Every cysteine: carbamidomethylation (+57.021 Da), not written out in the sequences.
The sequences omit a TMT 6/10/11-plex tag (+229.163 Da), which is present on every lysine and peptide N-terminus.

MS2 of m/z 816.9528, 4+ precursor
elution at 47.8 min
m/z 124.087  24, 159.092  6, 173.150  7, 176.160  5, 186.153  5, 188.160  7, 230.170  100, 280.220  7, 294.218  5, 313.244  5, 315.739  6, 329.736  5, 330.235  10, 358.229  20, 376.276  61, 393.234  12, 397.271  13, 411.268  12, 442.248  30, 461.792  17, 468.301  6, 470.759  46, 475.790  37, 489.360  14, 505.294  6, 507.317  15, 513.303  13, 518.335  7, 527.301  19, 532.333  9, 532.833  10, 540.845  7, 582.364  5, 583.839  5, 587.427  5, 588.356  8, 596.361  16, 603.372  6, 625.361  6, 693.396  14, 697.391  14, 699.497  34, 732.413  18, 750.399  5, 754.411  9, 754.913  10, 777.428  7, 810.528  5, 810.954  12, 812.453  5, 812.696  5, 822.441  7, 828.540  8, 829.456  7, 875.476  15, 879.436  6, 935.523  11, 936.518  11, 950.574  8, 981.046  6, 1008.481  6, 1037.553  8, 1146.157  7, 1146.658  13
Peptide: KAYELQSDNVYKSDLEWMK via the M+1 peak 99%
Modifications: only the fixed ones | Matched intensity: 45% | Bonds covered: 14 of 18 | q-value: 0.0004 | Neutral mass: 3263.782 Da (M+1 peak) | Stretches of unproven order: S7-D8, Y11-D14
Peaks accounted for:
159.092: Imm-W
230.170: whole tag
294.218: b_1++
329.736: b_2++
330.235: b_2++ iso1
376.276: y_1
411.268: b_3++
475.790: b_4++
507.317: y_2
532.333: b_5++
532.833: b_5++ iso1
587.427: b_1
596.361: b_6++
693.396: y_3
697.391: b_8++
754.411: b_9++
754.913: b_9++ iso1
822.441: y_4
829.456: y_9++
935.523: y_5
936.518: y_5 iso1
950.574: b_4

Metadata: Organism(s): Mus musculus. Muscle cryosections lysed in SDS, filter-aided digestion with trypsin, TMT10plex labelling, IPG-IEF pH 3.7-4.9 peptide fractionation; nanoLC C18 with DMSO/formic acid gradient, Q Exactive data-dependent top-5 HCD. Sample details: strain: C57BL/6 background; material: tibialis anterior muscle; health: mixed: healthy and Duchenne muscular dystrophy models; time: 16 weeks of age; multiplexed genotypes: wild type, mdx, mdx52 (3 mice each); fraction: IEF fraction 72. The peptides result from digestion with trypsin. The spectra come from Q Exactive, and fragmentation was by HCD.